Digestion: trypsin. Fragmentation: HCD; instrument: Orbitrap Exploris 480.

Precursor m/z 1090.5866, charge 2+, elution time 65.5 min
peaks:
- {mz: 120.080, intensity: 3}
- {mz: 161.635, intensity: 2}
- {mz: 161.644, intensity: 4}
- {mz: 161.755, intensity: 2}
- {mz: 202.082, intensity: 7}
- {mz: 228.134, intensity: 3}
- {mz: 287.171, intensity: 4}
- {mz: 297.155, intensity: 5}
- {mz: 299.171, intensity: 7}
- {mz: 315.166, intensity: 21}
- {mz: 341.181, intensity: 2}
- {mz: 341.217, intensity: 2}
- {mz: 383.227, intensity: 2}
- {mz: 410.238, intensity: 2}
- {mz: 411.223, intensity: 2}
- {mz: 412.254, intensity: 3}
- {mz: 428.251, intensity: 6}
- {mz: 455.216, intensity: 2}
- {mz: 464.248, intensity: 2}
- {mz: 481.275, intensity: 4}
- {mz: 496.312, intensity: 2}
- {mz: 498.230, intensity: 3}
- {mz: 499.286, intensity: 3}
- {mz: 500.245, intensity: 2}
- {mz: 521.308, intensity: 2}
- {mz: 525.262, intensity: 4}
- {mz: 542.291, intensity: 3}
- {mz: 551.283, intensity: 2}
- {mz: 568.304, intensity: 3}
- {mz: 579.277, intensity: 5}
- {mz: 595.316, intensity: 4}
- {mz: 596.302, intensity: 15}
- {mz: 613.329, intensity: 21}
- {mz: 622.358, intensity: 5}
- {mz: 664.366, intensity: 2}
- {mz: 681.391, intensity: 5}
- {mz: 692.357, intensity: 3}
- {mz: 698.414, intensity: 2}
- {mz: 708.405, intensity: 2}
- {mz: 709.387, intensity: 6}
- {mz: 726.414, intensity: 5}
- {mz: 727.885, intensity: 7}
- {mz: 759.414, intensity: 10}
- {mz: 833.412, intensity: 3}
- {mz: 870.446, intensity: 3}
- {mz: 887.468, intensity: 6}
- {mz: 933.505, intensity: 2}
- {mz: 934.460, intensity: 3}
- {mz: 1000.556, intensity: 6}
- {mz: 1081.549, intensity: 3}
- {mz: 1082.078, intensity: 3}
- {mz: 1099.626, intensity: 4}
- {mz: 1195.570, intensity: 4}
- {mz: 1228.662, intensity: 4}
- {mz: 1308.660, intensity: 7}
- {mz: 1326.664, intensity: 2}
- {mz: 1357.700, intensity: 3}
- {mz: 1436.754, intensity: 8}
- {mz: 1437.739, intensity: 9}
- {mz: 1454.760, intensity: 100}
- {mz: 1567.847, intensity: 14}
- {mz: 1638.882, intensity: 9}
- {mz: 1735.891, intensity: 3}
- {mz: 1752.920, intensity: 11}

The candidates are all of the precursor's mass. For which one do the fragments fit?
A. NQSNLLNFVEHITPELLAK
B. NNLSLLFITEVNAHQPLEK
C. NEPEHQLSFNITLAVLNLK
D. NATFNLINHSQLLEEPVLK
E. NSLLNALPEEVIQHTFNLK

Answer: E
Matched b and y ions: 0 for A, 2 for B, 0 for C, 0 for D and 21 for E.

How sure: confident
Explained peaks: 120.080 = imm. F; 202.082 = b2; 228.134 = int LN; 287.171 = a3; 297.155 = b3-H2O; 299.171 = int LNA; 315.166 = b3; 341.217 = int LLN; 410.238 = b4-H2O; 411.223 = b4-NH3; 412.254 = int LLNA; 428.251 = b4; 455.216 = int PEEV; 521.308 = y4; 525.262 = b5-NH3; 542.291 = b5; 595.316 = b6-H2O; 596.302 = b6-NH3; 613.329 = b6; 622.358 = y5; 698.414 = a7; 708.405 = b7-H2O; 709.387 = b7-NH3; 726.414 = b7; 727.885 = y12(2+); 759.414 = y6; 870.446 = y7-NH3; 887.468 = y7; 933.505 = y16(2+); 1000.556 = y8; 1081.549 = b10; 1082.078 = precursor-NH3(2+); 1099.626 = y9; 1228.662 = y10; 1357.700 = y11; 1436.754 = y12-H2O; 1437.739 = y12-NH3; 1454.760 = y12; 1567.847 = y13; 1638.882 = y14; 1735.891 = y15-NH3; 1752.920 = y15